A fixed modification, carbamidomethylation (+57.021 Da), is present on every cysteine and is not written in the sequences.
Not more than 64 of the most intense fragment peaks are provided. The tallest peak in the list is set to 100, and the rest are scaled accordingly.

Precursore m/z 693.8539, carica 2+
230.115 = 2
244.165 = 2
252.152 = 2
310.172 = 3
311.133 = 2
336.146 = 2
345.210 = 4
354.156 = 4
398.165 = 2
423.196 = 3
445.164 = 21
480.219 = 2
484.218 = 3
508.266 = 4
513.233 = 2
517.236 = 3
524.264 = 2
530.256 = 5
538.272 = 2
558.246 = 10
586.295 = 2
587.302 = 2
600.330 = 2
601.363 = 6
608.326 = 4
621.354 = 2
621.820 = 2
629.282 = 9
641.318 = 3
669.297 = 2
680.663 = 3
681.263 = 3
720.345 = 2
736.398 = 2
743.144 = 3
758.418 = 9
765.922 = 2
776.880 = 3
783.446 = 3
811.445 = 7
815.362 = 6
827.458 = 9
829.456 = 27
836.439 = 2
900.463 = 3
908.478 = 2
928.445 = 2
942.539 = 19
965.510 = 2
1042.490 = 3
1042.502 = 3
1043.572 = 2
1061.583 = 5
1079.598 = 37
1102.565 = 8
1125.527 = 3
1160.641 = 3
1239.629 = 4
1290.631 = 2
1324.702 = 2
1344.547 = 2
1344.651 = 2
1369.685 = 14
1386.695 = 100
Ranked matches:
  FCHLAWINTPK	99%
Mods: only the fixed ones | Elemental formula: C65H95N17O15S | Bonds covered: 9 of 10 | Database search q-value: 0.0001 | From protein: Peroxiredoxin-1 (Prdx1, P35700) | Residues: 82-92 | Neutral mass: 1385.693 Da | Peptide ends: one end was not made by the enzyme | Residues the ladder does not order: P10-K11
Peak identities: 244.165 is y2; 345.210 is y3; 445.164 is b3; 508.266 is int(HLAW); 513.233 is b8-NH3^2+; 530.256 is a4; 558.246 is b4; 629.282 is b5; 758.418 is y6; 811.445 is y7-H2O; 815.362 is b6; 829.456 is y7; 928.445 is b7; 942.539 is y8; 1042.490 is b8; 1061.583 is y9-H2O; 1079.598 is y9; 1125.527 is b9-H2O; 1239.629 is y10; 1386.695 is p

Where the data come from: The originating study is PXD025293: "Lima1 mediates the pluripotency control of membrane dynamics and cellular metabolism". Sample from Mus musculus. Sample conditions: treatment: proximity-dependent biotinylation of Lima1 interactors; extract: anti-biotin antibody enrichment of biotinylated peptides. Digestion protease: trypsin. Acquisition was done on timsTOF Pro. Note that fragments of known charge are reported as if singly charged.